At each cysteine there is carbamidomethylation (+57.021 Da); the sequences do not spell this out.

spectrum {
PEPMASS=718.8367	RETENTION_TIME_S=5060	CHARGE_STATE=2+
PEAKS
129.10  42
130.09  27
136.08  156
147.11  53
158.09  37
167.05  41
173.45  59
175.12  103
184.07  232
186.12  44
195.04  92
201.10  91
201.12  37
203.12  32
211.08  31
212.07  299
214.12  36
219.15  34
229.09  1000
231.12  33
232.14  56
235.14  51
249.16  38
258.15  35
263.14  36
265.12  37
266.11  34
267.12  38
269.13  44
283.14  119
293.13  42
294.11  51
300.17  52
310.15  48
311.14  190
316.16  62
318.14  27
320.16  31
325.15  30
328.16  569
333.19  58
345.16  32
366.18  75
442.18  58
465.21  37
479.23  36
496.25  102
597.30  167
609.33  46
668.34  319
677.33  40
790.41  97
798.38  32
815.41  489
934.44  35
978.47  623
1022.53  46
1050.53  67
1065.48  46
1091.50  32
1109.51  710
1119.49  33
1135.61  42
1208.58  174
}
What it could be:
- NNVMYFATYTGR	near certain
Modifications: none
Formula: C64H93N17O19S
Precursor error: +2.4 ppm
Intensity explained: 77%
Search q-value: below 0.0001
Species: Fusobacterium nucleatum
Order not shown by the fragments: none
What each peak is:
229.09,b2
1109.51,y9
978.47,y8
328.16,b3
815.41,y7
668.34,y6
212.07,b2-NH3
311.14,b3-NH3
1208.58,y10
597.30,y5
136.08,immonium Y
175.12,y1
496.25,y4
201.10,a2
316.16,y3-NH3
333.19,y3
442.18,b4-NH3
232.14,y2
300.17,a3
310.15,b3-H2O
186.12,int(NV-CO)
158.09,y1-NH3
265.12,int(TY)
479.23,y4-NH3
214.12,int(NV)
231.12,int(VM)
345.16,int(NVM)
798.38,y7-NH3
1091.50,y9-H2O
203.12,int(VM-CO)
320.16,int(FAT)
211.08,b2-H2O

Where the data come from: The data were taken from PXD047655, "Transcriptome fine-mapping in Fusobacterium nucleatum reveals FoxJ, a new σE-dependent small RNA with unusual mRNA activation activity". The sample was obtained from Fusobacterium nucleatum subsp. nucleatum ATCC 23726. Experimental condition: strain: ATCC 23726; material: cells; genome: NZ_CP028109.1. The peptides result from digestion with trypsin. Instrument: Orbitrap Fusion, HCD.